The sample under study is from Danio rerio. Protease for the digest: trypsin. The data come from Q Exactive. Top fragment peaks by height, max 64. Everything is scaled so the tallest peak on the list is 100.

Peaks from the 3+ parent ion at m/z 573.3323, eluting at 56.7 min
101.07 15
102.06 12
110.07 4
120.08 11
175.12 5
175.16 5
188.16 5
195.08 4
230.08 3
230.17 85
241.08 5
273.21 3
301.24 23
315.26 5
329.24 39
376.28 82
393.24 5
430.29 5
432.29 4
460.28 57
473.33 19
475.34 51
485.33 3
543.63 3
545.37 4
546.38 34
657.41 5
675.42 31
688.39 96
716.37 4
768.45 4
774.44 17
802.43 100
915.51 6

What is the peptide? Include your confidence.
* [TMT6plex]-VMIDNLQEAVK[TMT6plex] - 99%

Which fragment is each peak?
101.07: imm. Q, 102.06: imm. E, 230.08: int(DN), 230.17: whole tag, 301.24: a1, 329.24: b1, 376.28: y1, 393.24: y5-H2O++, 432.29: a2, 460.28: b2, 475.34: y2, 545.37: a3, 546.38: y3, 657.41: y4-H2O, 675.42: y4, 688.39: b4, 774.44: a5, 802.43: b5, 915.51: b6

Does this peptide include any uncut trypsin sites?
None present.

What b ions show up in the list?
b1, b2, b4, b5 and b6.

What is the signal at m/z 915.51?
m/z 915.51 represents b6, namely the first 6 residues (VMIDNL), charge 1+.

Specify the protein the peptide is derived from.
Carboxypeptidase B (cpb1, F1QJN9), residues 90 to 100.